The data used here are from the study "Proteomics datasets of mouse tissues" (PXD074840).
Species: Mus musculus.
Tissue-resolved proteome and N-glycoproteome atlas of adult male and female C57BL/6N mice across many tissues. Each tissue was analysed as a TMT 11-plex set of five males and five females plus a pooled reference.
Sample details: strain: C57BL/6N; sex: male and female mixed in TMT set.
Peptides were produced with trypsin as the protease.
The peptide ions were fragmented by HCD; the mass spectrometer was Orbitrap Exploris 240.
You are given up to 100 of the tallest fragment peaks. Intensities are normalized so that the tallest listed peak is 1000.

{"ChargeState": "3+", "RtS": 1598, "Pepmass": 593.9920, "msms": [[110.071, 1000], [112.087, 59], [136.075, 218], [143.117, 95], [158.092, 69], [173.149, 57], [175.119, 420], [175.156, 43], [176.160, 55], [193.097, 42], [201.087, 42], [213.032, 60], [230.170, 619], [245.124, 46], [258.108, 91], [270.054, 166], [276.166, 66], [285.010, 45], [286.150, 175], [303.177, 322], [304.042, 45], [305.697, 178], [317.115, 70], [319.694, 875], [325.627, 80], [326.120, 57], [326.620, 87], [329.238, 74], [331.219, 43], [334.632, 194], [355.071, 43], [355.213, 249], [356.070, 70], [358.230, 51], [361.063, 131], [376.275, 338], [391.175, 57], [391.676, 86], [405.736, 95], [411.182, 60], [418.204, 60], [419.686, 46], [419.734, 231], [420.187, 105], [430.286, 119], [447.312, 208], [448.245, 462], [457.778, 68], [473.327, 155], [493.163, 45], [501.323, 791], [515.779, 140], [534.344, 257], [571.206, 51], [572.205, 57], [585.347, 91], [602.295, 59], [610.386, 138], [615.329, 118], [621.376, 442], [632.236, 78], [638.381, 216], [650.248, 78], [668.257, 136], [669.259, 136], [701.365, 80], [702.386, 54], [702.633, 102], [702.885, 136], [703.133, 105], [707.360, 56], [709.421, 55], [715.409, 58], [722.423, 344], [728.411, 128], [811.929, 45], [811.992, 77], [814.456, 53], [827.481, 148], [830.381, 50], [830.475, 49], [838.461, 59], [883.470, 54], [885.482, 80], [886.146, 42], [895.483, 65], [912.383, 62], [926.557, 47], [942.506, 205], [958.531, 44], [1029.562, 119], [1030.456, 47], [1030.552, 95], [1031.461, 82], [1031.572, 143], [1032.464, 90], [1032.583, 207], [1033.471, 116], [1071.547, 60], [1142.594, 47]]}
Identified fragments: y1 +K[TMT6plex] = 376.275, y2 +A = 447.312, y3 +S = 534.344, y4 +S = 621.376, y5 +T = 722.423, y6 +Y = 885.482, y7 +G = 942.506, y8 +E = 1071.547, y9 +A = 1142.594, b1 +[TMT6plex]-V = 329.238, b2 +T = 430.286, b3 +A = 501.323, b4 +H = 638.381, b4^2+ = 319.694, b5 +A = 709.421, b5^2+ = 355.213, b6 +E = 838.461, b6^2+ = 419.734, b7 +G = 895.483, b7^2+ = 448.245, a3 = 473.327, a4 = 610.386, int. AE = 201.087, int. AEG = 258.108, imm. H = 110.071, imm. Y = 136.075, intact tag = 230.170
Best hit: [TMT6plex]-VTAHAEGYTSSAK[TMT6plex] 99%
Formula: C72[13C]8H128N18[15N]2O25
Monoisotopic mass: 1778.9569 Da
Precursor error: -1.5 ppm
Matched intensity: 53%
Bond coverage: 12 of 12
Source protein: Adipocyte enhancer-binding protein 1 (Aebp1, Q640N1)
Residues: 944-956
Organism: Mus musculus
Observed mass: 1778.954 Da
Order not shown by the fragments: none